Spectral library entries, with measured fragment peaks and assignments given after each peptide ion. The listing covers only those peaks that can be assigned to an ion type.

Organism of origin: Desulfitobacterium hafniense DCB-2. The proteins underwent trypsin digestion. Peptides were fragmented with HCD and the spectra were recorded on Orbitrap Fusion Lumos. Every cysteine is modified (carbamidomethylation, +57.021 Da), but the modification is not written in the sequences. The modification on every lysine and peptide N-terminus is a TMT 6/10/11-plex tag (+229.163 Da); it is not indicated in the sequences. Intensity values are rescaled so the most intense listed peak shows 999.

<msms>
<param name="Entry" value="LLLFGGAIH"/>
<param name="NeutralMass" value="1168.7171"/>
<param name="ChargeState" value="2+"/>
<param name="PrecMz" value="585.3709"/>
<productMz>110.072 120.082 156.078 230.172 269.163 315.261 343.257 428.347 456.342 541.432 569.427 716.496 773.518 830.541 873.584 901.579 986.669 1014.660</productMz>
<h>434 94 999 211 47 82 217 49 312 44 340 119 156 579 168 339 39 59</h>
<label>"imm. H" "imm. F" "y1" "tag ion" "y2" "a1" "b1" "a2" "b2" "a3" "b3" "b4" "b5" "b6" "a7" "b7" "a8" "b8"</label>
</msms>
Confidence: near certain, 99%